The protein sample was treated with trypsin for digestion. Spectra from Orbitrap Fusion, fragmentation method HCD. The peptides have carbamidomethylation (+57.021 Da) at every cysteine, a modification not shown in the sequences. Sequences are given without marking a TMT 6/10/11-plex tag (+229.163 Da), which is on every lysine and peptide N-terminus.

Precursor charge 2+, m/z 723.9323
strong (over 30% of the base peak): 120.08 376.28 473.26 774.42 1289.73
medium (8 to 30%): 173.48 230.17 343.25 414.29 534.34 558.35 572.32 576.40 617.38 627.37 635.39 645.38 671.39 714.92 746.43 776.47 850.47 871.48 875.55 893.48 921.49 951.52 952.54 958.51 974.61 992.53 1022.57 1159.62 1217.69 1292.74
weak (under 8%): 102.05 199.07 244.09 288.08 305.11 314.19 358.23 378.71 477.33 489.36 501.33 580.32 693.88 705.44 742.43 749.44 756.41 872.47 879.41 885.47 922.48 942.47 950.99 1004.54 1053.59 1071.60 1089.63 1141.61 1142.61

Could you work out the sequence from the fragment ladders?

Precursor (2+) at m/z 723.9323: neutral mass 1445.850 Da.

y series, reading in from the C-terminus, initial value water plus a proton (19.018):
y1 376.28: +357.26 = K(+229.16)
y2 489.36: +113.08 = L/I
y3 576.40: +87.04 = S
y4 705.44: +129.04 = E
y5 776.47: +71.03 = A
y6 875.55: +99.08 = V
y7 974.61: +99.06 = V
y8 1089.63: +115.02 = D
Gap between the last y ion and the whole peptide (MH+): 357.23 = possibly Q, or A + G, after taking off the terminal +229.16 (order not shown)

b series read N-terminus first; origin at a proton (1.007):
b 358.23: +357.22 = possibly Q, or A + G, after taking off the terminal +229.16 (order not shown)
b 473.26: +115.03 = D
b 572.32: +99.06 = V
b 671.39: +99.07 = V
b 742.43: +71.04 = A
b 871.48: +129.05 = E
b 958.51: +87.03 = S
b 1071.60: +113.09 = L/I
Last b -> MH+ - H2O (whole peptide): 357.25 = K(+229.16)

These singly charged ions give only part of the sequence: [gap 357.22]DVVAESLK. Mass does not tell L from I, so L stands for either.

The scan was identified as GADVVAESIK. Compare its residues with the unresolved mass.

Gap 357.22 -> (+229.16)-GA (357.222)
Its calculated mass is 1445.850 Da, and the precursor gives 1445.850.

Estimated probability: 99%
Fragment matches: 376.28 [y(1)], 489.36 [y(2)], 576.40 [y(3)], 705.44 [y(4)], 776.47 [y(5)], 875.55 [y(6)], 974.61 [y(7)], 1089.63 [y(8)], 358.23 [b(2)], 473.26 [b(3)], 572.32 [b(4)], 671.39 [b(5)], 742.43 [b(6)], 871.48 [b(7)], 958.51 [b(8)], 1071.60 [b(9)], 1053.59 [b(9)-H2O], 714.92 [precursor-H2O(2+)], 102.05 [Imm-E], 230.17 [cleaved tag]